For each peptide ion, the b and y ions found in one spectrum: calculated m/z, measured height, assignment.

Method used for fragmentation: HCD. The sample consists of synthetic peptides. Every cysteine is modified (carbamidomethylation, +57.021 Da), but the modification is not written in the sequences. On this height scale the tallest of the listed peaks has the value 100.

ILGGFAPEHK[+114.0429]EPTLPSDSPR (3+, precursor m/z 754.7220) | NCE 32
(175.119 7) "y1"
(227.175 17) "b2"
(272.172 4) "y2"
(284.197 3) "b3"
(329.661 6) "y6^2"
(341.218 3) "b4"
(359.204 20) "y3"
(485.254 5) "y9^2"
(561.263 4) "y5"
(658.315 58) "y6"
(739.373 9) "y12^2"
(771.400 10) "y7"
(852.421 51) "y14^2"
(872.447 11) "y8"
(887.940 24) "y15^2"
(961.474 10) "y16^2"
(969.500 50) "y9"
(989.984 9) "y17^2"
(1018.495 100) "y18^2"
(1075.037 18) "y19^2"
(1098.543 22) "y10"
(1293.659 4) "b11"
(1340.680 8) "y11"
(1703.835 4) "y14"

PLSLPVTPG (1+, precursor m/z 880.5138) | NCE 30
(173.092 15) "y2"
(211.144 11) "b2"
(274.140 26) "y3"
(298.176 100) "b3"
(411.260 29) "b4"
(470.261 40) "y5"
(508.313 7) "b5"
(583.345 3) "y6"
(607.381 7) "b6"
(708.429 9) "b7"

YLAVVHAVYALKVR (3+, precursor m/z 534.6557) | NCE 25
(277.155 16) "b2"
(348.192 5) "b3"
(402.282 1) "y3"
(447.260 2) "b4"
(460.290 1) "y8^2"
(515.366 1) "y4"
(528.819 12) "y9^2"
(578.353 15) "y10^2"
(586.404 2) "y5"
(627.888 14) "y11^2"
(663.406 100) "y12^2"
(719.948 12) "y13^2"
(749.467 3) "y6"
(848.535 2) "y7"
(919.572 3) "y8"

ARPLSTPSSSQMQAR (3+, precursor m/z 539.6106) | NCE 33
(175.119 22) "y1"
(228.146 11) "b2"
(246.156 10) "y2"
(313.685 3) "b6^2"
(317.160 3) "y5^2"
(360.677 2) "y6^2"
(362.211 4) "b7^2"
(374.215 25) "y3"
(405.727 3) "b8^2"
(438.282 16) "b4"
(496.235 35) "y9^2"
(505.255 60) "y4"
(525.314 18) "b5"
(626.362 100) "b6"
(633.314 38) "y5"
(695.343 2) "y13^2"
(720.346 45) "y6"
(807.378 47) "y7"
(810.447 12) "b8"
(894.410 40) "y8"
(897.479 7) "b9"
(984.511 3) "b10"
(991.463 21) "y9"
(1112.569 2) "b11"

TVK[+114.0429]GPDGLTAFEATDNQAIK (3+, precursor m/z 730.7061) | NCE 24
(147.113 22) "y1"
(201.123 16) "b2"
(260.197 7) "y2"
(331.234 6) "y3"
(395.209 5) "y7^2"
(430.727 4) "y8^2"
(441.738 5) "b8^2"
(443.261 20) "b3"
(459.293 4) "y4"
(492.261 11) "b9^2"
(495.249 3) "y9^2"
(500.283 5) "b4"
(527.780 18) "b10^2"
(568.783 13) "y10^2"
(573.336 15) "y5"
(601.314 14) "b11^2"
(604.301 3) "y11^2"
(654.825 3) "y12^2"
(665.836 20) "b12^2"
(688.362 35) "y6"
(701.354 7) "b13^2"
(711.367 2) "y13^2"
(712.362 4) "b6"
(751.878 3) "b14^2"
(769.384 3) "b7"
(789.410 73) "y7"
(809.391 3) "b15^2"
(845.918 3) "y16^2"
(860.447 100) "y8"
(866.413 4) "b16^2"
(874.429 9) "y17^2"
(882.468 21) "b8"
(930.442 3) "b17^2"
(965.961 7) "b18^2"
(983.516 13) "b9"
(989.490 70) "y9"
(995.497 23) "y18^2"
(1022.503 4) "b19^2"
(1054.553 35) "b10"
(1136.558 40) "y10"
(1201.621 9) "b11"
(1207.595 14) "y11"
(1308.643 4) "y12"
(1330.664 3) "b12"

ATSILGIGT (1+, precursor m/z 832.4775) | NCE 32
(173.092 27) "b2"
(177.087 20) "y2"
(260.124 31) "b3"
(290.171 14) "y3"
(347.193 10) "y4"
(373.208 100) "b4"
(460.277 39) "y5"
(486.292 27) "b5"
(543.314 84) "b6"
(656.398 14) "b7"
(713.419 16) "b8"

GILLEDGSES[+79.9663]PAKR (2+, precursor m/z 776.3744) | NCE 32
(171.113 32) "b2"
(175.119 27) "y1"
(284.197 100) "b3"
(303.214 5) "y2"
(397.281 11) "b4"
(456.203 3) "y8^2"
(471.304 50) "y4"
(513.716 4) "y9^2"
(526.324 3) "b5"
(578.238 5) "y10^2"
(634.780 11) "y11^2"
(638.302 9) "y5"
(691.322 14) "y12^2"
(854.377 7) "y7"
(911.398 33) "y8"
(1026.425 26) "y9"
(1155.468 17) "y10"
(1268.552 13) "y11"

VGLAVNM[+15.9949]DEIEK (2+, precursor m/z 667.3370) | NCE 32
(147.113 19) "y1"
(157.097 18) "b2"
(270.181 67) "b3"
(276.155 18) "y2"
(341.218 55) "b4"
(389.239 14) "y3"
(440.287 6) "b5"
(447.697 9) "y7^2"
(497.232 11) "y8^2"
(518.282 15) "y4"
(532.750 8) "y9^2"
(589.292 9) "y10^2"
(617.803 2) "y11^2"
(633.309 17) "y5"
(780.344 18) "y6"
(816.392 2) "b8"
(894.387 100) "y7"
(945.435 2) "b9"
(993.456 62) "y8"
(1064.493 56) "y9"
(1177.577 5) "y10"
(1234.598 13) "y11"

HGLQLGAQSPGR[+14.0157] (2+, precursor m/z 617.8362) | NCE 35
(189.135 18) "y1"
(195.088 100) "b2"
(308.172 38) "b3"
(343.209 16) "y3"
(430.241 16) "y4"
(436.230 35) "b4"
(549.314 18) "b5"
(558.299 10) "y5"
(606.336 3) "b6"
(629.337 11) "y6"
(686.358 90) "y7"
(799.442 61) "y8"
(805.432 3) "b8"
(892.464 3) "b9"
(927.501 54) "y9"
(1040.585 50) "y10"
(1097.606 82) "y11"

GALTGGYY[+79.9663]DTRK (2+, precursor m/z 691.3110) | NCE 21
(147.113 4) "y1"
(242.150 14) "b3"
(343.198 31) "b4"
(400.219 10) "b5"
(404.262 13) "y3"
(519.289 3) "y4"
(520.216 29) "y8^2"
(570.740 100) "y9^2"
(618.258 15) "b11^2"
(620.304 8) "b7"
(627.282 57) "y10^2"
(662.800 10) "y11^2"
(762.318 18) "y5"
(863.333 3) "b8"
(925.382 11) "y6"
(978.360 11) "b9"
(982.403 31) "y7"
(1039.424 65) "y8"
(1140.472 24) "y9"
(1235.509 4) "b11"

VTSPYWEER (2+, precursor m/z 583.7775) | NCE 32
(175.119 15) "y1"
(201.123 27) "b2"
(304.162 20) "y2"
(391.677 7) "y5^2"
(433.204 17) "y3"
(440.203 78) "y6^2"
(483.719 25) "y7^2"
(534.243 2) "y8^2"
(619.283 71) "y4"
(782.347 47) "y5"
(879.400 100) "y6"
(966.432 91) "y7"
(1067.479 27) "y8"

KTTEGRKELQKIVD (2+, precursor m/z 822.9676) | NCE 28
(460.240 2) "b4"
(474.292 6) "y4"
(586.325 7) "b10^2"
(602.351 1) "y5"
(650.373 44) "b11^2"
(673.363 2) "b6"
(706.915 100) "b12^2"
(708.396 4) "y12^2"
(715.435 2) "y6"
(756.449 97) "b13^2"
(758.920 6) "y13^2"
(801.458 3) "b7"
(930.500 4) "b8"
(1043.584 4) "b9"
(1171.643 6) "b10"
(1185.695 2) "y10"
(1299.738 2) "b11"

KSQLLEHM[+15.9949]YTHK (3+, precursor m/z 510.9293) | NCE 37
(147.113 100) "y1"
(216.134 17) "b2"
(284.172 86) "y2"
(344.193 14) "b3"
(348.163 3) "y5^2"
(385.219 48) "y3"
(416.692 21) "y6^2"
(418.735 45) "b7^2"
(457.277 28) "b4"
(481.213 3) "y7^2"
(492.253 17) "b8^2"
(537.755 10) "y8^2"
(548.283 62) "y4"
(570.361 21) "b5"
(573.784 7) "b9^2"
(594.298 21) "y9^2"
(692.838 10) "b11^2"
(695.318 34) "y5"
(699.404 52) "b6"
(701.843 28) "y11^2"
(832.377 31) "y6"
(836.462 21) "b7"
(961.420 28) "y7"
(1074.504 21) "y8"
(1187.588 10) "y9"